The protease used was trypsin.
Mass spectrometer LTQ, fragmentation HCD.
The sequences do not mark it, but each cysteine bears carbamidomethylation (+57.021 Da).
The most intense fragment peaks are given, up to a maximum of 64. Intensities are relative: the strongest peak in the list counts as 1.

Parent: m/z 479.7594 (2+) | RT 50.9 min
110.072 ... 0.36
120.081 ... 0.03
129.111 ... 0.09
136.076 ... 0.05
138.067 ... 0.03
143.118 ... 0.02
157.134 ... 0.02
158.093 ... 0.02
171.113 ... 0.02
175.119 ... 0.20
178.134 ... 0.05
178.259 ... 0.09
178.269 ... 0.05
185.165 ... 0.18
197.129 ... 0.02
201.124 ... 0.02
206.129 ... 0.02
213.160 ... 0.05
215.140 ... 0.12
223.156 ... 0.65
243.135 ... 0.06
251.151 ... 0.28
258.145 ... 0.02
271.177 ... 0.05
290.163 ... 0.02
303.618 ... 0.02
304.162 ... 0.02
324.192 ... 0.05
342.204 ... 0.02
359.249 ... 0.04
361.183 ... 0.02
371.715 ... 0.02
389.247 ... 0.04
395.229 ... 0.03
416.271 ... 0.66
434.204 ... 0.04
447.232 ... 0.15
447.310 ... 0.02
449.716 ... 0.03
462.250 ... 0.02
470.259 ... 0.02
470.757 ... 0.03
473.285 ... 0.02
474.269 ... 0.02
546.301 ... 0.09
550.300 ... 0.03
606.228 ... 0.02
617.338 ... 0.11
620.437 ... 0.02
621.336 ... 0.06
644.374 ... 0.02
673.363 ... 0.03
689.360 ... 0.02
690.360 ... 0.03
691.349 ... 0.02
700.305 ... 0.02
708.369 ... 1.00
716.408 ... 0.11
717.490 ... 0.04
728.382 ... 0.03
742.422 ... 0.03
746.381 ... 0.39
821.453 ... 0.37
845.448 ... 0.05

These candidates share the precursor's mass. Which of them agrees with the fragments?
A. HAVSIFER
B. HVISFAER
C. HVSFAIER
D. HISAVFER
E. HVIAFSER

Result: D, HISAVFER. The b and y ion matches total 3 for A, 3 for B, 3 for C, 7 for D and 3 for E.

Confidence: very strong, 99%
What each peak is:
ion	m/z
y6	708.369
a2	223.156
y7	821.453
Imm-H	110.072
b2	251.151
y1	175.119
y5	621.336
y3-NH3	434.204
Imm-F	120.081
p-H2O^2	470.757
y6-H2O	690.360
y4	550.300
y1-NH3	158.093
internal SAV	258.145
y6-NH3	691.349
y2	304.162
internal AV-CO	143.118
internal AV	171.113
internal IS	201.124